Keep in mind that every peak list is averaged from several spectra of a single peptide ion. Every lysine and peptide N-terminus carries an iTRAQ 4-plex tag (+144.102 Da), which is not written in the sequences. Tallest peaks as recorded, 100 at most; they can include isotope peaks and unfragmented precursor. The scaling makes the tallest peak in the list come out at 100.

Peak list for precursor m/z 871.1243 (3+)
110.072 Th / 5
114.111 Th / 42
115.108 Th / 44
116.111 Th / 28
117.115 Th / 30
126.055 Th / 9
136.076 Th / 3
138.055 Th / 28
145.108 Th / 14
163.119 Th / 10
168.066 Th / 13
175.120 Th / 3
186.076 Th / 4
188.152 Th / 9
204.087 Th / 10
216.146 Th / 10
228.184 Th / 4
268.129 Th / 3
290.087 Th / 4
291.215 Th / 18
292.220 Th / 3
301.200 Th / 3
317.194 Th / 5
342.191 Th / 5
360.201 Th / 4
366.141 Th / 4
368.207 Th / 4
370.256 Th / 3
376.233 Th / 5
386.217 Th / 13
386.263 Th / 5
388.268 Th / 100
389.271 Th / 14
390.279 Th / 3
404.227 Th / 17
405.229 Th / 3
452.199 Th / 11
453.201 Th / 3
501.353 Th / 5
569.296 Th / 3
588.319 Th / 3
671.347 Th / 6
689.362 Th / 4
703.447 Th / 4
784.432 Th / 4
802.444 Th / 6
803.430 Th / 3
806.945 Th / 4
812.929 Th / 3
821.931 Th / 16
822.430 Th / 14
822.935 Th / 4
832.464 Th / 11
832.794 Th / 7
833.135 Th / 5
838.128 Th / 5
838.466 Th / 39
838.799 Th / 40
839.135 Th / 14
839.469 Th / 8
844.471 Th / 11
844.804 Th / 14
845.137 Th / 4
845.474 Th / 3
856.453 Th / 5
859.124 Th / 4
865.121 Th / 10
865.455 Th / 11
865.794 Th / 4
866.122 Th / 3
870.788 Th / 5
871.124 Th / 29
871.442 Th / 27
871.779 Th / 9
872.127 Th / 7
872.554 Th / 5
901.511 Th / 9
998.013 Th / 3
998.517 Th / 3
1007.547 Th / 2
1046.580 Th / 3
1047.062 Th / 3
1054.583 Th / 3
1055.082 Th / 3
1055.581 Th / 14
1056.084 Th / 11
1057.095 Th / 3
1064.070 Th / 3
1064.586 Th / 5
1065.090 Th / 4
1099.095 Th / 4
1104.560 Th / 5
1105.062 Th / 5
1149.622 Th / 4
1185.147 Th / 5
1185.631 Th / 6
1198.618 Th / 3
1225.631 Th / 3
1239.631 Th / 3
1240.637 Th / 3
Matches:
1. ATSPSTLVSTGPSSRS(+79.97)PATTLPK: 0.90
Share of listed intensity explained: 67% | Bond coverage: 11 of 22 | Taxon: Mus musculus | Stretches of unproven order: P4-S5, S9-A18
Peak labels:
114.111	reporter
115.108	reporter
116.111	reporter
117.115	reporter
145.108	intact tag
188.152	a1
216.146	b1
291.215	y1
292.220	y1 13C
317.194	b2
370.256	y2-H2O
376.233	a3
386.217	b3-H2O
388.268	y2
389.271	y2 13C
390.279	y2 13C2
404.227	b3
405.229	b3 13C
501.353	y3
588.319	b5
671.347	b6-H2O
689.362	b6
703.447	y5
784.432	b7-H2O
802.444	b7
806.945	y15-H3PO4++
821.931	b16-H3PO4++
822.430	b16-H3PO4++ 13C
822.935	b16-H3PO4++ 13C2
838.466	prec-H3PO4+++
838.799	prec-H3PO4+++ 13C
839.135	prec-H3PO4+++ 13C2
839.469	prec-H3PO4+++ 13C3
865.121	prec-H2O+++
865.455	prec-H2O+++ 13C
865.794	prec-H2O+++ 13C2
866.122	prec-H2O+++ 13C3
871.124	prec+++
901.511	b8
1047.062	y19-H2O++
1055.581	y20-H3PO4++
1056.084	y20-H3PO4++ 13C
1099.095	y21-H3PO4++
1104.560	y20++
1105.062	y20++ 13C
1149.622	y22-H3PO4++
1198.618	y22++

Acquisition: The specimen is from Mus musculus. Ion dissociation was performed by HCD.